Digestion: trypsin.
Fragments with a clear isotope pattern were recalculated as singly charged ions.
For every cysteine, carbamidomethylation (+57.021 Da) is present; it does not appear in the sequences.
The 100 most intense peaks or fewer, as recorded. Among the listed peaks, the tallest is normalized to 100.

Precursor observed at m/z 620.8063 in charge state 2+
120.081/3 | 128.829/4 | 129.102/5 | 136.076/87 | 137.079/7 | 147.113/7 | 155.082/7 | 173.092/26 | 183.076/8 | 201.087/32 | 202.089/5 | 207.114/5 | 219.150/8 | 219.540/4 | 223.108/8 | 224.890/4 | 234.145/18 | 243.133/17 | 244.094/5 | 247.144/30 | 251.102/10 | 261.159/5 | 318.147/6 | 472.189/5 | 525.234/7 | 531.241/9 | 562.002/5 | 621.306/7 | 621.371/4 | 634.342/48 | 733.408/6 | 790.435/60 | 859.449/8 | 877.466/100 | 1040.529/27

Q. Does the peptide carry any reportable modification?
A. Nope.

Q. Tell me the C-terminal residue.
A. K, lysine.

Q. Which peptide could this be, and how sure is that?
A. EAYSGVTDAISK, 99%

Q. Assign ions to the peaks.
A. 877.466 [y9] | 136.076 [imm. Y] | 790.435 [y8] | 634.342 [y6] | 201.087 [b2] | 1040.529 [y10] | 173.092 [a2] | 234.145 [y2] | 251.102 [int. YS] | 859.449 [y9-H2O] | 183.076 [b2-H2O] | 223.108 [int. YS-CO] | 137.079 [imm. Y isotope] | 147.113 [y1] | 733.408 [y7] | 129.102 [y1-H2O] | 202.089 [b2 isotope]

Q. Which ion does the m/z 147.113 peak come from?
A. m/z 147.113 is identified as y1, representing the last residue (K), charge 1+.

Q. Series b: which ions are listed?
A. b2.

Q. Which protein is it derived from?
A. Solute carrier family 25 member 44 isoform X1 (LOC113509053, A0A7E5X616, Trichoplusia ni), residues 59 to 70.

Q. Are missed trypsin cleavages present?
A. None.